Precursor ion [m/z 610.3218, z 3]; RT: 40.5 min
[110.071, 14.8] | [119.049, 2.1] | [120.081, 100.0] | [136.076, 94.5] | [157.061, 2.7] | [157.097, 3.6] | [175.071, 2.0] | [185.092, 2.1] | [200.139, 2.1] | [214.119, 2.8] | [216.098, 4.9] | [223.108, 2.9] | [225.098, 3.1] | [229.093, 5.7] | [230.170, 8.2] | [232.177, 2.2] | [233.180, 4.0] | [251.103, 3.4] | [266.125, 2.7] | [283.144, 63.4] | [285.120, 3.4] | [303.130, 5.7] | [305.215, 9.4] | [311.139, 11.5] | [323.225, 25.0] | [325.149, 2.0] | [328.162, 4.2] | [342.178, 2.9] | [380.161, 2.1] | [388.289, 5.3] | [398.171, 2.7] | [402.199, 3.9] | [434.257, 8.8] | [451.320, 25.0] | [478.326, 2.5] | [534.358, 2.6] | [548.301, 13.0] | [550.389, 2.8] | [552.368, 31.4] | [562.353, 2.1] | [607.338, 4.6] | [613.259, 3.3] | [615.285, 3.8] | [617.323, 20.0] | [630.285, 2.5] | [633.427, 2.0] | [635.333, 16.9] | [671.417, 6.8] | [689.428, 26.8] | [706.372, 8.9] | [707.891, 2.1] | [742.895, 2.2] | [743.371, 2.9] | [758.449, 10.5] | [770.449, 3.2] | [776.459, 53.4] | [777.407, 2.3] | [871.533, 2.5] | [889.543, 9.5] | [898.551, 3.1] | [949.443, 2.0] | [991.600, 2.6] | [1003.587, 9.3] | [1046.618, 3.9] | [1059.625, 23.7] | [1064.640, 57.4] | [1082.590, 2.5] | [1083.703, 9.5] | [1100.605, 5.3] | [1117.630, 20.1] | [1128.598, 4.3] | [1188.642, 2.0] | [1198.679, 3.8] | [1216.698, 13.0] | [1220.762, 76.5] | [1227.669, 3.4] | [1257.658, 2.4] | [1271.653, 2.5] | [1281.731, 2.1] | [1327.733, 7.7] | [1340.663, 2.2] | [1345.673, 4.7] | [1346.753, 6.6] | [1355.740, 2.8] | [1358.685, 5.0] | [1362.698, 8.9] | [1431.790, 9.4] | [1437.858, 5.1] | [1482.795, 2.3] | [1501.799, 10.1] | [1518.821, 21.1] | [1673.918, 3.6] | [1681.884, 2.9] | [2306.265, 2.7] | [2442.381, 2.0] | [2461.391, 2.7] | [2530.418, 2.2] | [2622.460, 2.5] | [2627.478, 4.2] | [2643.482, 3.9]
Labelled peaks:
451.32,y1
552.37,y2
689.43,y3
776.46,y4
889.54,y5
1003.59,y6
1117.63,y7
1216.70,y8
1431.79,y10
1518.82,y11
1681.88,y12
311.14,b2
398.17,b3
613.26,b5
534.36,y2-H2O
671.42,y3-H2O
758.45,y4-H2O
871.53,y5-H2O
1100.61,y7-NH3
1198.68,y8-H2O
1327.73,y9-NH3
707.89,y10-NH3²⁺
1501.80,y11-NH3
380.16,b3-H2O
283.14,a2
157.06,int SS-H2O
175.07,int SS
214.12,int VN
216.10,int SQ
223.11,int YS-CO
225.10,int SH
229.09,int NN
251.10,int YS
285.12,int SSQ-H2O
303.13,int SSQ
328.16,int VNN
342.18,int QVN
402.20,int SSQV
110.07,immonium H
120.08,immonium F
136.08,immonium Y
305.22,tag ion
Proposed peptide: FYSSQVNNISHTK[+304.2071] [firm]
Modified residues: a TMTpro tag on K13
Formula: C75[13C]7H126N20[15N]2O25
Monoisotopic mass: 1827.9440 Da
Error: -0.2 ppm
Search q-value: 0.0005
Protein match: Actin nucleation-promoting factor WASL (Wasl, O08816)
Species: Rattus norvegicus

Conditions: The sample was obtained from Rattus norvegicus. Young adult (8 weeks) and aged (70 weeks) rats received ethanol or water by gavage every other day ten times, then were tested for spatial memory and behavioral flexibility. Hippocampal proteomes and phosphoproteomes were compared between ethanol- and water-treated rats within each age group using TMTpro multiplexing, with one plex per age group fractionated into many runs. Cleaved with trypsin. MS/MS acquired on Q Exactive HF.